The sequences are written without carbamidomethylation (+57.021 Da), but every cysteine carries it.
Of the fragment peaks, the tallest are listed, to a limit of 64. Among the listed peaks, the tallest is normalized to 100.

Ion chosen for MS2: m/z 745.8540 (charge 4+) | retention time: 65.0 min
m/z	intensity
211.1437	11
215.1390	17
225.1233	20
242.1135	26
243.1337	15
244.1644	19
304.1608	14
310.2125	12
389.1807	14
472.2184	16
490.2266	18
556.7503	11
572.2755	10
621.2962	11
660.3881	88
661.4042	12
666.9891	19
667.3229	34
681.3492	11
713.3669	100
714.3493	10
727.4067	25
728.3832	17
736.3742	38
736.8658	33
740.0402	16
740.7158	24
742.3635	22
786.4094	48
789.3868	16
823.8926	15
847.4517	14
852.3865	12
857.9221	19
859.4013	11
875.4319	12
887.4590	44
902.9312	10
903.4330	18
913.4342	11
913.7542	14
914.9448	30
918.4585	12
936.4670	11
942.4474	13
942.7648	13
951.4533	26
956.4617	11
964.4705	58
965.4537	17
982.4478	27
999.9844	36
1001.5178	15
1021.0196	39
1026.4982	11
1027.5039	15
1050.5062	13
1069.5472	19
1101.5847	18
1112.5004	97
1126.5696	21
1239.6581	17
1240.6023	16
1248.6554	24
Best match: (ac)-LSLEGDHSTPPSAYGSVKPYTNFDAER
Est. probability: 80%
Alternatives: none in contention
Identified fragments: 304.1608 -> y2+, 490.2266 -> y4+, 852.3865 -> y7+, 1112.5004 -> y9+, 556.7503 -> y9++, 1240.6023 -> y10+, 742.3635 -> y13++, 823.8926 -> y14++, 859.4013 -> y15++, 902.9312 -> y16++, 951.4533 -> y17++, 999.9844 -> y18++, 666.9891 -> y18+++, 1050.5062 -> y19++, 913.4342 -> y25+++, 942.4474 -> y26+++, 243.1337 -> b2+, 982.4478 -> b9+, 472.2184 -> y4-H2O+, 225.1233 -> b2-H2O+, 215.1390 -> a2+, 667.3229 -> y18+++ M+1, 903.4330 -> y16++ M+1

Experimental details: The sample analysed here came from Mus musculus. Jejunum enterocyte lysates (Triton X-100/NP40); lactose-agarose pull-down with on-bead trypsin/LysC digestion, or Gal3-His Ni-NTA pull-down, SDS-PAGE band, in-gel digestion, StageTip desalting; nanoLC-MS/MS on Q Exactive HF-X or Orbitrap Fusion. Sample conditions: strain: C57BL/6; material: jejunum enterocytes. The peptides result from digestion with trypsin. The data were collected using HCD fragmentation.